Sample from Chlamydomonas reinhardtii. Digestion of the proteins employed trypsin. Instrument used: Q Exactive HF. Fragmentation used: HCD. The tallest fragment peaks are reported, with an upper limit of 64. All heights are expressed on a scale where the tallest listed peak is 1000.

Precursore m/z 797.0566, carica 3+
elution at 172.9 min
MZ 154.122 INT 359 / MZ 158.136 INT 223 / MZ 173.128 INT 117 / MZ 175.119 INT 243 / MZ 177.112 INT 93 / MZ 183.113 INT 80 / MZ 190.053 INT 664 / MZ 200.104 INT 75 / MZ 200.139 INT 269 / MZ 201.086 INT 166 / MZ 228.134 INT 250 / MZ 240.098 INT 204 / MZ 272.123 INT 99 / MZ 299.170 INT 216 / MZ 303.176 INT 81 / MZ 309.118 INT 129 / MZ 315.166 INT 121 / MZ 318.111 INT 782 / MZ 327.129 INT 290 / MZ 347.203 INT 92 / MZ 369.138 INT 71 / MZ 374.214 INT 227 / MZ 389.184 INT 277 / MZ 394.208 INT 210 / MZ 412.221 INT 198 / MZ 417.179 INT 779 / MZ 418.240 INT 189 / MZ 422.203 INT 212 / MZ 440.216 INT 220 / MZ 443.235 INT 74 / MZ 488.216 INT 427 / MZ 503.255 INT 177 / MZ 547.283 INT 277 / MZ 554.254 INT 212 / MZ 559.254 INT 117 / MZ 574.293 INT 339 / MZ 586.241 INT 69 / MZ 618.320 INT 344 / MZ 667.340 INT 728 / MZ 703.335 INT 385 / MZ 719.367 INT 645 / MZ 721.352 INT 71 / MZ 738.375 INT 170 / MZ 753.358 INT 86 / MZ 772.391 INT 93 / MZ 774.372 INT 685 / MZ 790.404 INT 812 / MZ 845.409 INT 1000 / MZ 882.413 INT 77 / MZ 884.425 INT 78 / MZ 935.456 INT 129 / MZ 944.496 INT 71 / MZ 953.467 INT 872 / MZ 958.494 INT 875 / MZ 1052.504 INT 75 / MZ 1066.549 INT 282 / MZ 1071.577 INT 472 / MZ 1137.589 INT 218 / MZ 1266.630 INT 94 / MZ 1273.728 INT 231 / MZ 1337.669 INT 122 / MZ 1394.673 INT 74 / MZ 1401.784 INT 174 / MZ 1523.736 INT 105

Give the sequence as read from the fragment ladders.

Given a precursor m/z of 797.0566 and a charge of 3+, the neutral mass equals 2388.148 Da.

The y series goes from the C-terminus, and its starting value is water plus a proton (19.018):
y1 175.119: +156.101 = R
y3 347.203: +172.084 = a gap that may be A + T (this step gives no order)
y4 418.240: +71.037 = A
y5 547.283: +129.043 = E
y6 618.320: +71.037 = A
y7 719.367: +101.047 = T
y8 790.404: +71.037 = A
y9 953.467: +163.063 = Y
y10 1066.549: +113.082 = L/I
y11 1137.589: +71.040 = A
y12 1266.630: +129.041 = E
y13 1337.669: +71.039 = A
y? 1523.736: +186.067 = a gap that may be W, or A + D, or E + G (this step gives no order)
MH+ - last y ion: 865.42 = a gap, not read here

Beginning at a proton (1.007), read the b ions from the N-terminus:
b? 240.098: +239.091 = a gap, not read here
b? 327.129: +87.031 = S
b? 440.216: +113.087 = L/I
b? 554.254: +114.038 = N
b? 667.340: +113.086 = L/I
b? 738.375: +71.035 = A
b? 1052.504: +314.129 = a gap that may be Q + W (this step gives no order)

b 738.375 plus y 1523.736 differs from the neutral mass plus two protons by 128.05 = Q

That gives <gap 239.091>SLNLAQ<gap 186.067>AEALYATAEA<gap 172.084>R; these steps do not settle the rest. L = Leu or Ile.

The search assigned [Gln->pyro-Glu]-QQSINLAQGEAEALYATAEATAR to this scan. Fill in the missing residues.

- [Gln->pyro-Glu]-QQ: calculated 239.091, observed 239.091
- GE: calculated 186.064, observed 186.067
- TA: calculated 172.085, observed 172.084
The peptide's calculated mass is 2388.156 Da.

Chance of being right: 0.99
Marked peaks: [(175.12, "y1"), (240.10, "b2"), (272.12, "internal AEA"), (299.17, "internal NLA"), (309.12, "b3-H2O"), (315.17, "internal SIN"), (327.13, "b3"), (347.20, "y3"), (412.22, "a4"), (418.24, "y4"), (422.20, "b4-H2O"), (440.22, "b4"), (547.28, "y5"), (554.25, "b5"), (618.32, "y6"), (667.34, "b6"), (719.37, "y7"), (721.35, "b7-NH3"), (738.38, "b7"), (753.36, "y15-H2O++"), (772.39, "y8-H2O"), (790.40, "y8"), (935.46, "y9-H2O"), (953.47, "y9"), (1052.50, "b10"), (1066.55, "y10"), (1137.59, "y11"), (1266.63, "y12"), (1337.67, "y13"), (1523.74, "y15")]